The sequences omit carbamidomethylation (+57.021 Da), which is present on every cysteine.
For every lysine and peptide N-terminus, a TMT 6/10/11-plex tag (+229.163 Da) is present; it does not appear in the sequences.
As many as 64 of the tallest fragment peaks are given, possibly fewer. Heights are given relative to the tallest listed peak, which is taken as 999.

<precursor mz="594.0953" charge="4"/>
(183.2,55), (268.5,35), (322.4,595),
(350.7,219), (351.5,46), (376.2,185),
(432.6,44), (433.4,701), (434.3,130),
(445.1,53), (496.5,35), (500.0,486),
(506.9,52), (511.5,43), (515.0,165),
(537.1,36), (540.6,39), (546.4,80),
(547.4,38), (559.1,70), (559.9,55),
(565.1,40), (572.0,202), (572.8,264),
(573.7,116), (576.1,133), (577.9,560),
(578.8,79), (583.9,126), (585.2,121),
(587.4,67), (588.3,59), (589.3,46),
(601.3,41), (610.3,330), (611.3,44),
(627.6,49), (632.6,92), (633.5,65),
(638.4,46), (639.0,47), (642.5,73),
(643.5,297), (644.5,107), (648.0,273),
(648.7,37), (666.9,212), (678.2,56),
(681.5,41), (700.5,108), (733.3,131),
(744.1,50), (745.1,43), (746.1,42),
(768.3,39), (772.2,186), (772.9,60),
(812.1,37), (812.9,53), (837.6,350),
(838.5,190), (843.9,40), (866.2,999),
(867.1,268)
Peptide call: SPQVKPASTMGMGPLGK (0.99)
Intensity explained: 50%
Source protein: Treacle protein (TCOF1, Q13428)
Residues: 503-519
Species: Homo sapiens
Marked peaks:
(183.2,55) "unassigned", (268.5,35) "unassigned", (322.4,595) "y4^2",
(350.7,219) "y5^2", (351.5,46) "unassigned", (376.2,185) "y1",
(432.6,44) "unassigned", (433.4,701) "y2", (434.3,130) "y2 13C",
(445.1,53) "unassigned", (496.5,35) "unassigned", (500.0,486) "b5^2",
(506.9,52) "unassigned", (511.5,43) "unassigned", (515.0,165) "unassigned",
(537.1,36) "unassigned", (540.6,39) "unassigned", (546.4,80) "y3",
(547.4,38) "y3 13C", (559.1,70) "unassigned", (559.9,55) "unassigned",
(565.1,40) "unassigned", (572.0,202) "unassigned", (572.8,264) "unassigned",
(573.7,116) "unassigned", (576.1,133) "unassigned", (577.9,560) "unassigned",
(578.8,79) "unassigned", (583.9,126) "b7^2", (585.2,121) "unassigned",
(587.4,67) "unassigned", (588.3,59) "unassigned", (589.3,46) "unassigned",
(601.3,41) "unassigned", (610.3,330) "unassigned", (611.3,44) "unassigned",
(627.6,49) "b8^2", (632.6,92) "unassigned", (633.5,65) "unassigned",
(638.4,46) "unassigned", (639.0,47) "unassigned", (642.5,73) "unassigned",
(643.5,297) "y4", (644.5,107) "y4 13C", (648.0,273) "unassigned",
(648.7,37) "unassigned", (666.9,212) "unassigned", (678.2,56) "unassigned",
(681.5,41) "unassigned", (700.5,108) "y5", (733.3,131) "unassigned",
(744.1,50) "unassigned", (745.1,43) "unassigned", (746.1,42) "unassigned",
(768.3,39) "unassigned", (772.2,186) "b11^2", (772.9,60) "unassigned",
(812.1,37) "unassigned", (812.9,53) "unassigned", (837.6,350) "b12^2",
(838.5,190) "unassigned", (843.9,40) "unassigned", (866.2,999) "b13^2",
(867.1,268) "unassigned"

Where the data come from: The sample was taken from Homo sapiens. The proteins were cleaved with trypsin. For these measurements the instrument was Orbitrap Fusion and fragmentation was done by CID. Expect fragment mass errors of up to 0.5 m/z.